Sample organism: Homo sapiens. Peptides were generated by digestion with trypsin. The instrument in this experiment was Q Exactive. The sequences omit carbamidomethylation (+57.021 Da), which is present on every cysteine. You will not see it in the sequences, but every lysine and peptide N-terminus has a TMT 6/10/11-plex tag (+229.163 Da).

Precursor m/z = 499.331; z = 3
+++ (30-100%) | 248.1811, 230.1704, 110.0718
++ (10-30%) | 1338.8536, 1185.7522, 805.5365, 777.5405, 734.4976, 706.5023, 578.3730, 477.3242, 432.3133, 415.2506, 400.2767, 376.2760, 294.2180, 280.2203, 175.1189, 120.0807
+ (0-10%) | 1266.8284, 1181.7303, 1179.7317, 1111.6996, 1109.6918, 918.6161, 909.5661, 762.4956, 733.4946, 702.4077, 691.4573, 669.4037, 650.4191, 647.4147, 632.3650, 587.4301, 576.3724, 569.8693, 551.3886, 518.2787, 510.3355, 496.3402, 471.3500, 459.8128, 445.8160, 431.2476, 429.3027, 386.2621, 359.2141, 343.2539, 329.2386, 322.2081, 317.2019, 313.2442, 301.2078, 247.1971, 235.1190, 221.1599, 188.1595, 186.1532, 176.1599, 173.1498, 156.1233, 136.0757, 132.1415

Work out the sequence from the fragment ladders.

The precursor is at m/z 499.331, its charge is 3+, and its neutral mass is 1494.971 Da.

From the C-terminus, the y series, with water plus one proton (19.018) as its origin:
y1 376.2760: +357.2582 = K(+229.16)
y2 477.3242: +101.0482 = T
y3 578.3730: +101.0488 = T
y4 691.4573: +113.0843 = L/I
y5 762.4956: +71.0383 = A
y6 909.5661: +147.0705 = F
Last y ion to whole peptide (MH+): 586.41 = K(+229.16) with the terminal +229.16

b ladder, read from the N-terminal end, beginning with a proton (1.007):
b1 587.4301: +586.4228 = K(+229.16) with the terminal +229.16
b2 734.4976: +147.0675 = F
b3 805.5365: +71.0389 = A
b4 918.6161: +113.0796 = L/I
Going from the last b ion to the whole peptide (MH+ minus water): 559.35 = an unassigned stretch

The spectrum matches KFALTTK, whose calculated mass is 1494.974 Da. Note that the steps do not separate L from I.

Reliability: 0.99
Fragment annotation: imm F (120.0807), tag ion (230.1704), b_1++ (294.2180), y_1 (376.2760), b_4++ (459.8128), y_2 (477.3242), b_5++ (510.3355), y_3 (578.3730), b_1 (587.4301), y_4 (691.4573), a_2 (706.5023), b_2 (734.4976), y_5 (762.4956), a_3 (777.5405), b_3 (805.5365), y_6 (909.5661), b_4 (918.6161)